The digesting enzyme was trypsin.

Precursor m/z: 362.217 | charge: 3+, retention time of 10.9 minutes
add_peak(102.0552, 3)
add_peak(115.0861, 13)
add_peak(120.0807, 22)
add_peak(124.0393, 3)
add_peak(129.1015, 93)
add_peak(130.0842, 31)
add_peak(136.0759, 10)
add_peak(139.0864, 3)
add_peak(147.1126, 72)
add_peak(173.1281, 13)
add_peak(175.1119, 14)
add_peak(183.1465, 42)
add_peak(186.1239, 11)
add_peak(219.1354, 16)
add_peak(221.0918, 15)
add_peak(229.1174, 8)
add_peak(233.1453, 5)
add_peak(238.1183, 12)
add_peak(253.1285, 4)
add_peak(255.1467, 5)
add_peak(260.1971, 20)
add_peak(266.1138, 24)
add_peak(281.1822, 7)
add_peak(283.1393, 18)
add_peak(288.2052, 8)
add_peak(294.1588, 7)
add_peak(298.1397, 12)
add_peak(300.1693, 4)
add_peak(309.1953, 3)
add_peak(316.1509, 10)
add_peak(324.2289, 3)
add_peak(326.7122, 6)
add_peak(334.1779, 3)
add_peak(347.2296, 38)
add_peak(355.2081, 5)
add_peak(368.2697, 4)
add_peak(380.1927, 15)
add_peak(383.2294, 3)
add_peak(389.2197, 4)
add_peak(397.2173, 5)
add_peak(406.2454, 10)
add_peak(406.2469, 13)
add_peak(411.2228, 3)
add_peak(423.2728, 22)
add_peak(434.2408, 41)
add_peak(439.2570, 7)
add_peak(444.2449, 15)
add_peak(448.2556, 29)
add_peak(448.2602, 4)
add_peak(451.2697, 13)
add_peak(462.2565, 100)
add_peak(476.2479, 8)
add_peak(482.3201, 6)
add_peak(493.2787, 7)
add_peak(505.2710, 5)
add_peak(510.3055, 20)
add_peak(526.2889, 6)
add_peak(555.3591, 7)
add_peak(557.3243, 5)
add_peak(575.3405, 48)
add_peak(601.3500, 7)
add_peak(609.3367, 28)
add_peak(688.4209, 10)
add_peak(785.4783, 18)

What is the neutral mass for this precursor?
The value is 1083.629 Da, the product of (m/z − 1.00728) and 3.

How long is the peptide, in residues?
It contains 10 residues.

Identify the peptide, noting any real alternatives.
1) NGKPILDSIK (99%)

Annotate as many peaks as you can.
y1-18 129.10
y1-17 130.08
y1 147.11
int GK 186.12
int LD 229.12
y2 260.20
b3-17 283.14
int LDS-18 298.14
b3 300.17
int LDS 316.15
int PIL 324.23
y3 347.23
b4-17 380.19
b4 397.22
int PILD 439.26
y4-18 444.24
y4 462.26
b5-17 493.28
b5 510.31
int PILDS 526.29
y5-18 557.32
y5 575.34
y6 688.42
y7 785.48

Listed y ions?
y1, y2, y3, y4, y5, y6 and y7.

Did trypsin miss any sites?
Zero missed sites.

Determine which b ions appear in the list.
b3, b4 and b5.